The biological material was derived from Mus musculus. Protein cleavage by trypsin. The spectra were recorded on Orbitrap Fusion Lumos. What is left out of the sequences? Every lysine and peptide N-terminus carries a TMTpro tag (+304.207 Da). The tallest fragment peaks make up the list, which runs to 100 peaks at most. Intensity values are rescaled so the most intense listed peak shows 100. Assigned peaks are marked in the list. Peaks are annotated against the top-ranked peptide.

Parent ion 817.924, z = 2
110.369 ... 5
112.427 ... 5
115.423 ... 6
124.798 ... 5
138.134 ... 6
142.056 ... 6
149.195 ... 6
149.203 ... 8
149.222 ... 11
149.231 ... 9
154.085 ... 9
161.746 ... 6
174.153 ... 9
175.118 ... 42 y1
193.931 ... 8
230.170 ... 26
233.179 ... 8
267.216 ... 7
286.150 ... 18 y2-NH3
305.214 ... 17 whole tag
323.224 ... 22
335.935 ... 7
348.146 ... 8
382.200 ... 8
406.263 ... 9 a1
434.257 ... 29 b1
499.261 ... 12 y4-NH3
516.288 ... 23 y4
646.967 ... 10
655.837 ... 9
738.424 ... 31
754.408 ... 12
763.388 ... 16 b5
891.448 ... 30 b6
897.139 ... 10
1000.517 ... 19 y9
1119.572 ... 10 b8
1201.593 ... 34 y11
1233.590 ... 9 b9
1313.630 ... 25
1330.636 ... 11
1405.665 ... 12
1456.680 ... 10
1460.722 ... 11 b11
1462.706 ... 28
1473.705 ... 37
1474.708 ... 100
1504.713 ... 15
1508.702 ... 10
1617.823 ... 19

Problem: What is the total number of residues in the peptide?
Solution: A total of 12 residues.

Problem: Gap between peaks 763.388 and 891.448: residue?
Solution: Measured gap 128.060 versus residue mass 128.059: a match to glutamine (Q).

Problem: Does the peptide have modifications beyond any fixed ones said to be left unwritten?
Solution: No reportable modification.

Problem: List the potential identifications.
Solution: ENSGAQVENVQR (near certain)

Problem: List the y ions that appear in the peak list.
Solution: y1, y4, y9 and y11.

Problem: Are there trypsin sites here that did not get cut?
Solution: No.